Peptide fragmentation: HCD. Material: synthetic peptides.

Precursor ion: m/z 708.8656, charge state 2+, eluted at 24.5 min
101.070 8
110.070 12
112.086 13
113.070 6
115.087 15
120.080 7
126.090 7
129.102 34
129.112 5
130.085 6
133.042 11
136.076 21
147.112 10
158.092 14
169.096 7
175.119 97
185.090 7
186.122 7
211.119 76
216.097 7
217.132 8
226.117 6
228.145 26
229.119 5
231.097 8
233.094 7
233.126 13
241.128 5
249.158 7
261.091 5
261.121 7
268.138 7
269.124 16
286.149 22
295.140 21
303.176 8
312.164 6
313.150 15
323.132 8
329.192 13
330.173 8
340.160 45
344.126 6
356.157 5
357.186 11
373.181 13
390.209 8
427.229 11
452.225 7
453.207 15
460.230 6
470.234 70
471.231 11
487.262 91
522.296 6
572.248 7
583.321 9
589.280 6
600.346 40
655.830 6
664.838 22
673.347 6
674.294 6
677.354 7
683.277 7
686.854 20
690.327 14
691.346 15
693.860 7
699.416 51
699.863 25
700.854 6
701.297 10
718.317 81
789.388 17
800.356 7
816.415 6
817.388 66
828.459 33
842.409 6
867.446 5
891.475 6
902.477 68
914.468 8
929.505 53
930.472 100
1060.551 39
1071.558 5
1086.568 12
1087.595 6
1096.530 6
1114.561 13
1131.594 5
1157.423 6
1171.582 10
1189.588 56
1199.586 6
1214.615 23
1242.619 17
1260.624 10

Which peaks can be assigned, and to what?
b8 930.472 | y1 175.119 | y4 487.262 | b6 718.317 | b2-NH3 211.119 | y4-NH3 470.234 | a8 902.477 | b7 817.388 | y10 1189.588 | y8 929.505 | y6 699.416 | b3-NH3 340.160 | y5 600.346 | y9 1060.551 | y7 828.459 | b2 228.145 | prec-H2O 2+ 699.863 | a11 1214.615 | y2-NH3 286.149 | y11-NH3 2+ 664.838 | internal-PSQ-H2O 295.140 | a7 789.388 | b11 1242.619 | internal-PSQ 313.150 | y1-NH3 158.092 | a6 690.327 | a3 329.192 | imm. R-NH3 112.086 | y3-NH3 373.181 | b10 1114.561 | a10 1086.568 | b3 357.186 | y10-H2O 1171.582 | b6-NH3 701.297 | y5-NH3 583.321 | y2 303.176 | y3 390.209 | imm. Q 101.070 | internal-TE 231.097 | internal-PS 185.090 | internal-SQ 216.097 | b5-NH3 572.248 | internal-MT 233.094 | b7-NH3 800.356 | b5 589.280 | y11 2+ 673.347 | internal-EM 261.091 | imm. R 129.112 | internal-EV 229.119

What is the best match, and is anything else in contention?
AREMTEVLPSQR
Confidence: 99%
Other contenders: none close

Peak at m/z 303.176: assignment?
m/z 303.176 = y2; the last 2 residues (QR), charge 1+.

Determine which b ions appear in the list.
b2, b3, b5, b6, b7, b8, b10 and b11.

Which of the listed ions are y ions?
y1, y2, y3, y4, y5, y6, y7, y8, y9, y10 and y11.

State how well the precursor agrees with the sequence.
Taking 708.8668 as the calculated m/z, the error equals -1.7 ppm.